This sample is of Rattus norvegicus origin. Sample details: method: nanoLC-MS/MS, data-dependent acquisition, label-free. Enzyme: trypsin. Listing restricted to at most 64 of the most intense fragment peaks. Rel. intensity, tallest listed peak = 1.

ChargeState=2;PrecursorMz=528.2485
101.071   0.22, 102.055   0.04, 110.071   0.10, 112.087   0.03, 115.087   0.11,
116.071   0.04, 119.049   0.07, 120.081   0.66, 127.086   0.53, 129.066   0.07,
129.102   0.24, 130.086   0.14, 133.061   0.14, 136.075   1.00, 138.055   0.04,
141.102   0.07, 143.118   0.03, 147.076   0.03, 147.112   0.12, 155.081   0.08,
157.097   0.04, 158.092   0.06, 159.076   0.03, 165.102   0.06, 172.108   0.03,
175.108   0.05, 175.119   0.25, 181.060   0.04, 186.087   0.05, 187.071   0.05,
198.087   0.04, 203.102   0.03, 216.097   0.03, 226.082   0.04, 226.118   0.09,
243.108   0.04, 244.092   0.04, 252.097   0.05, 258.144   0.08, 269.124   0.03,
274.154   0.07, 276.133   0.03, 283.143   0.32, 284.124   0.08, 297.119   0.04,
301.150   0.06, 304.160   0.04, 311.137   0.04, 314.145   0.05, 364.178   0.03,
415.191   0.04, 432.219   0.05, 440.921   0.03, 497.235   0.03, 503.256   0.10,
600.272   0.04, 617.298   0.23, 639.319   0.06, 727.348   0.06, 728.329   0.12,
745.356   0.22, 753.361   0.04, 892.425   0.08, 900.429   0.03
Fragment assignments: 175.119: y1; 304.160: y2; 432.219: y3; 503.256: y4; 617.298: y5; 745.356: y6; 892.425: y7; 311.137: b2; 158.092: y1-NH3; 415.191: y3-NH3; 600.272: y5-NH3; 727.348: y6-H2O; 728.329: y6-NH3; 364.178: y6-H2O^2+; 283.143: a2; 186.087: internal NA; 243.108: internal QN; 276.133: internal FQ; 314.145: internal QNA; 101.071: Imm-Q; 102.055: Imm-E; 112.087: Imm-R-NH3; 120.081: Imm-F; 136.075: Imm-Y
Possible peptides:
* YFQNAQER (prob. 99%)
Mods: none | Molecular formula: C46H66N14O15 | Precursor mass error: -0.7 ppm | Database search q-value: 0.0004 | From protein: Apolipoprotein A-II (Apoa2, P04638) | Organism: Rattus norvegicus | Measured neutral mass: 1054.482 Da | Stretches of unproven order: none